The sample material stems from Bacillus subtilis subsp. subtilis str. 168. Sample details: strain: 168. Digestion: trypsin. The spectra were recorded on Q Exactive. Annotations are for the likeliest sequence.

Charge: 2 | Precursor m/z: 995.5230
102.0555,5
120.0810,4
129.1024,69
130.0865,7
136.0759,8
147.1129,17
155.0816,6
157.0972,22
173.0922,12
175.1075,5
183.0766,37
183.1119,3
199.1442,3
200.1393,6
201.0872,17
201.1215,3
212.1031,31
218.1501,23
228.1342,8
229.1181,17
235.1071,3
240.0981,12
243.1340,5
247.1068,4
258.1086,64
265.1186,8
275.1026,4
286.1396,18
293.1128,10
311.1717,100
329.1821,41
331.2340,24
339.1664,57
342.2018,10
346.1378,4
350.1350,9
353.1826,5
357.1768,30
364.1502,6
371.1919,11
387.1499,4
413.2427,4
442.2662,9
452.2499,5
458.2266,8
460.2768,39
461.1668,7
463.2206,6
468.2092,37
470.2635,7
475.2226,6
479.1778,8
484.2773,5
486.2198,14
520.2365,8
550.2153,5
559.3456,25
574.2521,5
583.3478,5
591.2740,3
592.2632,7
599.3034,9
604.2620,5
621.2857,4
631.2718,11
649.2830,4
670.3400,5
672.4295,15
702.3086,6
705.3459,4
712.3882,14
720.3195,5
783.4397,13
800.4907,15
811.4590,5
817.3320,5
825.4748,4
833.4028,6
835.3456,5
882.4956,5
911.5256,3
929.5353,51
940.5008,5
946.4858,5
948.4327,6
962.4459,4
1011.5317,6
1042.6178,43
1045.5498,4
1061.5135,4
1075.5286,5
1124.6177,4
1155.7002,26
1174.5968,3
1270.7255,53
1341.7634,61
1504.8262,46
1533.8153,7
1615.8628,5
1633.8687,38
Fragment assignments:
y1	147.1129
y2	218.1501
y3	331.2340
y4	460.2768
y5	559.3456
y6	672.4295
y7	800.4907
y8	929.5353
y9	1042.6178
y10	1155.7002
y11	1270.7255
y12	1341.7634
y13	1504.8262
y14	1633.8687
b2	201.0872
b3	258.1086
b4	357.1768
b5	486.2198
b6	649.2830
b7	720.3195
b8	835.3456
b9	948.4327
b10	1061.5135
y1-H2O	129.1024
y1-NH3	130.0865
y2-H2O	200.1393
y2-NH3	201.1215
y4-H2O	442.2662
y8-H2O	911.5256
y14-H2O	1615.8628
b2-H2O	183.0766
b3-H2O	240.0981
b4-H2O	339.1664
b5-H2O	468.2092
b6-H2O	631.2718
b7-H2O	702.3086
b8-H2O	817.3320
a1	102.0555
a2	173.0922
a4	329.1821
a5	458.2266
a6	621.2857
int(GV)	157.0972
int(AGV)	228.1342
int(VE)	229.1181
int(YA)	235.1071
int(IE)	243.1340
int(EY-CO)	265.1186
int(EY-H2O)	275.1026
int(GVE)	286.1396
int(EY)	293.1128
int(DLI)	342.2018
int(EYA-H2O)	346.1378
int(YAD)	350.1350
int(IEQ-H2O)	353.1826
int(EYA)	364.1502
int(IEQ)	371.1919
int(ADLI)	413.2427
int(VEYA)	463.2206
int(EQLV)	470.2635
int(EYAD)	479.1778
int(LIEQ)	484.2773
imm. Y	136.0759
ID: EAGVEYADLIEQLVELAK [very high]
Mods: none
Elemental formula: C89H144N20O31
Share of listed intensity explained: 78%
Neutral mass: 1989.031 Da